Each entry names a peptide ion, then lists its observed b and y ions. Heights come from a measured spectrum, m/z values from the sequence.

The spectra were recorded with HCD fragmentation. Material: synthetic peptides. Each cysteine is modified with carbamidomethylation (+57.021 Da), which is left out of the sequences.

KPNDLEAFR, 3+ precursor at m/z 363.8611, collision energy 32
175.119|100.0 = y1
226.155|12.4 = b2
322.187|31.3 = y2
340.198|5.1 = b3
393.224|87.8 = y3
455.225|75.3 = b4
522.267|42.6 = y4
568.309|20.3 = b5

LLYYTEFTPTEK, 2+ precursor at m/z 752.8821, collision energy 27
147.113|3.3 = y1
227.175|89.7 = b2
276.155|3.0 = y2
377.203|3.1 = y3
390.239|38.8 = b3
474.256|75.1 = y4
476.735|2.0 = y8 2+
553.302|3.5 = b4
558.266|3.7 = y9 2+
575.304|26.6 = y5
639.798|5.8 = y10 2+
654.350|2.9 = b5
696.340|0.7 = y11 2+
722.372|32.2 = y6
783.392|2.2 = b6
851.415|35.4 = y7
930.461|0.9 = b7
952.462|100.0 = y8
1031.508|1.0 = b8
1115.526|69.7 = y9
1278.589|78.7 = y10
1391.673|6.4 = y11

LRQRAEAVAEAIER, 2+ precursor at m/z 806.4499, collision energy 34
175.119|100.0 = y1
270.192|8.0 = b2
304.162|4.2 = y2
398.251|5.9 = b3
488.283|45.2 = y4
498.291|5.8 = b9 2+
562.812|16.3 = b10 2+
598.331|20.0 = b11 2+
607.828|4.5 = y11 2+
625.389|3.6 = b5
654.873|10.7 = b12 2+
671.857|17.6 = y12 2+
688.362|7.4 = y6
719.394|31.8 = b13 2+
749.908|4.2 = y13 2+
754.432|7.5 = b6
787.431|5.3 = y7
858.468|21.4 = y8
987.511|6.7 = y9
995.574|3.9 = b9
1058.548|23.7 = y10
1124.617|13.5 = b10
1214.649|3.7 = y11
1342.707|3.4 = y12
1437.781|33.3 = b13

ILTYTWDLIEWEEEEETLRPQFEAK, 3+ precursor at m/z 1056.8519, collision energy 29
147.113|26.2 = y1
218.150|30.3 = y2
227.175|68.3 = b2
328.223|37.2 = b3
719.372|56.2 = y6
867.913|28.4 = y14 2+
875.473|20.7 = y7
893.440|19.4 = b7
960.952|66.5 = y15 2+
1025.474|100.0 = y16 2+
1082.016|52.3 = y17 2+
1138.558|48.3 = y18 2+
1196.071|87.6 = y19 2+
1289.111|93.9 = y20 2+
1339.635|74.3 = y21 2+
1421.166|41.4 = y22 2+
1471.690|50.0 = y23 2+
1605.776|23.5 = y13